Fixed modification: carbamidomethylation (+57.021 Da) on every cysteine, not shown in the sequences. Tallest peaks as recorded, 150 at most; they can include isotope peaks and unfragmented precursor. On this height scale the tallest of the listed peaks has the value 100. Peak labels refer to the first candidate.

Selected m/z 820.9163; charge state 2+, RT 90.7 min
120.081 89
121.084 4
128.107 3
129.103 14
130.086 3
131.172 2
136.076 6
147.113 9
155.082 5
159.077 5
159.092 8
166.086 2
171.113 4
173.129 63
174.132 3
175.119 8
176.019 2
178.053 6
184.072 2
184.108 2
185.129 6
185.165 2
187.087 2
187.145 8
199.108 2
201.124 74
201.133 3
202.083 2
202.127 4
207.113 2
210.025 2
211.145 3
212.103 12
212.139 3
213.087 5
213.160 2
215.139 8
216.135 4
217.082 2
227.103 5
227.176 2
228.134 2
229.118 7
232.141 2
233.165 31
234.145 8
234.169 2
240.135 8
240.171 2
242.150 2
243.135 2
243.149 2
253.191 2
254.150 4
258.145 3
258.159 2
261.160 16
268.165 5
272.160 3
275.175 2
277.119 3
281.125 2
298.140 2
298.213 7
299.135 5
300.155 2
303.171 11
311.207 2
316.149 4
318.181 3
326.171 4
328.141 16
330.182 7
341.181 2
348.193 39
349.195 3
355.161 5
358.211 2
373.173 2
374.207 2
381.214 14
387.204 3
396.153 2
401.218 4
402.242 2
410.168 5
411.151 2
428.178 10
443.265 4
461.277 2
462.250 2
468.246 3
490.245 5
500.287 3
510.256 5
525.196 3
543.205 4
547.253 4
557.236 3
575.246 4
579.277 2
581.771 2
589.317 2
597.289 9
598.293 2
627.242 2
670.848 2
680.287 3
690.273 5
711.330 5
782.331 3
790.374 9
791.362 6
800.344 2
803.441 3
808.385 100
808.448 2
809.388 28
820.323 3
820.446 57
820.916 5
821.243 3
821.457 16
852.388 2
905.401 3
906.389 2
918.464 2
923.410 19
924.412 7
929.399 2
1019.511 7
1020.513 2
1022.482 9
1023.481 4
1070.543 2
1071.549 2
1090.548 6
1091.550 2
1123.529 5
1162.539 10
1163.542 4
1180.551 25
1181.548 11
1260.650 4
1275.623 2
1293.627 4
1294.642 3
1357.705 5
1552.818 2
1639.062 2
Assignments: no ion series assigned
First choice: none found

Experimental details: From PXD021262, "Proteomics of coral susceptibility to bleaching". Digestion: trypsin. The instrument was Q Exactive, and the fragmentation method was HCD.